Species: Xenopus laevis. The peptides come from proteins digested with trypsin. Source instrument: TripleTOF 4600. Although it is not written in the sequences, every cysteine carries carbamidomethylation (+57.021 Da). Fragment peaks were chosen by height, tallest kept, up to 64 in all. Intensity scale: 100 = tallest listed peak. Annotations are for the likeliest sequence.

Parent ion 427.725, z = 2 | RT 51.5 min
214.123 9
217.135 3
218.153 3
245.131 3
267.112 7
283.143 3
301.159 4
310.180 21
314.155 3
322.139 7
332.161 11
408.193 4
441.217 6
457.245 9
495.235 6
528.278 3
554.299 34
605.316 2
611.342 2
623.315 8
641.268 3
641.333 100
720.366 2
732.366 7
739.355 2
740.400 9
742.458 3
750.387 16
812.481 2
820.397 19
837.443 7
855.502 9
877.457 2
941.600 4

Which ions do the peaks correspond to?
int(PF-CO) 217.135
int(PF) 245.131
b3-H2O 283.143
y2 310.180
int(SPF) 332.161
int(PFY) 408.193
y3 457.245
y4 554.299
y5-H2O 623.315
y5 641.333
y6 740.400

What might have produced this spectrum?
NVSPFYK
How sure: confident

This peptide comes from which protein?
Large ribosomal subunit protein uL3m (mrpl3.L, A0A8J0VNS6), residues 164 to 170; number of other genes with the same peptide: 3.

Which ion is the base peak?
m/z 641.333 is labelled y5, which refers to the last 5 residues (SPFYK), charge 1+.